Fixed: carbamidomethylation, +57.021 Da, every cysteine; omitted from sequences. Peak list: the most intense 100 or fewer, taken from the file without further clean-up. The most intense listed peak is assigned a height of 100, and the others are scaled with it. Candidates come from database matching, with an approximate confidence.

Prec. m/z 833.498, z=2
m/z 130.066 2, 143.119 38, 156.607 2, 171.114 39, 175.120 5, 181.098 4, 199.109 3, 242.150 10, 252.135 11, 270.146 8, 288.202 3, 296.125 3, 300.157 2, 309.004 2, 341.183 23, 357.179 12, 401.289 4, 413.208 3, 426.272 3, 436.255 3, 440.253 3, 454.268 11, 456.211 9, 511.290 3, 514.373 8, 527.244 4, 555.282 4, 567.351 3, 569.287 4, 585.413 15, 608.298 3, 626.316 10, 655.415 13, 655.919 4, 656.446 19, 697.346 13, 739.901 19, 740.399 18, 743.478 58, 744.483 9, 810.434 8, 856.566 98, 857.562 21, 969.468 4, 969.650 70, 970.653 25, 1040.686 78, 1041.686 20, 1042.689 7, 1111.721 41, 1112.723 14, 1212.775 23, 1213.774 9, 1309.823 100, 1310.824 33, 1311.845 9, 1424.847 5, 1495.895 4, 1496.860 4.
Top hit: GIADPTAAILSAALLLR [0.99]
Modifications: none; Molecular formula: C75H132N20O22; Monoisotopic mass: 1664.9825 Da; Intensity explained: 90%; Bonds covered: 15 of 16; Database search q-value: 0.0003; Precursor neutral mass: 1664.981 Da; Order taken from the database: G1-I2
Annotated peaks: 143.119 is a2, 171.114 is b2, 175.120 is y1, 181.098 is internal-PT-H2O, 199.109 is internal-PT, 242.150 is b3, 252.135 is internal-PTA-H2O, 270.146 is internal-PTA, 288.202 is y2, 300.157 is internal-IAD, 341.183 is internal-PTAA, 357.179 is b4, 401.289 is y3, 454.268 is internal-PTAAI, 514.373 is y4, 555.282 is b6, 567.351 is internal-PTAAIL, 585.413 is y5, 608.298 is b7-H2O, 626.316 is b7, 655.415 is y13²⁺, 655.919 is y13²⁺ M+1, 656.446 is y6, 697.346 is b8, 743.478 is y7, 744.483 is y7 M+1, 810.434 is b9, 856.566 is y8, 857.562 is y8 M+1, 969.650 is y9, 970.653 is y9 M+1, 1040.686 is y10, 1041.686 is y10 M+1, 1042.689 is y10 M+2, 1111.721 is y11, 1112.723 is y11 M+1, 1212.775 is y12, 1213.774 is y12 M+1, 1309.823 is y13, 1310.824 is y13 M+1, 1424.847 is y14, 1495.895 is y15

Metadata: Protease used: trypsin. MS instrument: Q Exactive | fragmentation: HCD.